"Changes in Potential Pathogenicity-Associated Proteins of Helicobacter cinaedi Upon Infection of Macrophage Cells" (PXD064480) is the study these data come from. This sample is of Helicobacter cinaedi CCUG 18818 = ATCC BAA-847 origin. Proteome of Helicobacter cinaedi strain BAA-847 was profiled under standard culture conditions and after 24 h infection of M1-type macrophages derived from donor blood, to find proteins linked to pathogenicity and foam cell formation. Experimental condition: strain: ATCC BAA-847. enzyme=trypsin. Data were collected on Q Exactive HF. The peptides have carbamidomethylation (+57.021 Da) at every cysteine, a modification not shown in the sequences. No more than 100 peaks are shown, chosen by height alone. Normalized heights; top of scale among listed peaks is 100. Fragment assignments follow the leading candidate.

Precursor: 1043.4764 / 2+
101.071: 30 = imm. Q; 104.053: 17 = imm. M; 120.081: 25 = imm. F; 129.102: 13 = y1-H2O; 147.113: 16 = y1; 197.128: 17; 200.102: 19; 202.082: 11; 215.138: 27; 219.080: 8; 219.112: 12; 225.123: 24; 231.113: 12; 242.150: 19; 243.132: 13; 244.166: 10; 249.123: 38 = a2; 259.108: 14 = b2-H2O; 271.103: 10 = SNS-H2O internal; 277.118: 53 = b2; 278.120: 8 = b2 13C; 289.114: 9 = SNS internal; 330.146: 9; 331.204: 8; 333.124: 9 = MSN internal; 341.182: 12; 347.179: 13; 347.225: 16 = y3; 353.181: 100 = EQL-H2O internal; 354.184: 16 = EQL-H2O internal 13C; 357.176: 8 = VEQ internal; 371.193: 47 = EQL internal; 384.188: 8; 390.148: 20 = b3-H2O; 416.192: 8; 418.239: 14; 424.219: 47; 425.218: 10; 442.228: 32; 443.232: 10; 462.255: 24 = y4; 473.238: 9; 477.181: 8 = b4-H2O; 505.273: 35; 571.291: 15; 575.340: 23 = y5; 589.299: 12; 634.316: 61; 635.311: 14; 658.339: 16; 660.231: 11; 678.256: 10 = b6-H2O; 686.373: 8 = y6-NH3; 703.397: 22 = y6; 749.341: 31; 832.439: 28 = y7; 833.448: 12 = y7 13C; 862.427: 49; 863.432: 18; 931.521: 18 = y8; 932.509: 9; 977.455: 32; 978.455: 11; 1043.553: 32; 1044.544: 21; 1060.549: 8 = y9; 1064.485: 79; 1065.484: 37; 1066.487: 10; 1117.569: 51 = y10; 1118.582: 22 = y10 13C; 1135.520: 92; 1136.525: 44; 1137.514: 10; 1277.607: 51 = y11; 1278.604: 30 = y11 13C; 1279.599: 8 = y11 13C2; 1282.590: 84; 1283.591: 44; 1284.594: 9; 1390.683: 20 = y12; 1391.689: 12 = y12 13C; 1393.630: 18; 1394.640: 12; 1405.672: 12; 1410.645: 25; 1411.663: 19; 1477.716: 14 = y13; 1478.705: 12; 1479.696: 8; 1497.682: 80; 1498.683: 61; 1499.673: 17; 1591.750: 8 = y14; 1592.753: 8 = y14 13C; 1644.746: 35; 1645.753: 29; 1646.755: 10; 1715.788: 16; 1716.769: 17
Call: EFMSNSLCGEVEQLDSIK
Match probability: 99%
Modified residues: only the fixed ones
Molecular formula: C87H140N22O33S2
Calculated monoisotopic mass: 2084.9395 Da
Precursor error: -0.6 ppm
Bonds covered: 14 of 17
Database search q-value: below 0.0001
Residues the ladder does not order: E1-F2, M3-S4, S16-I17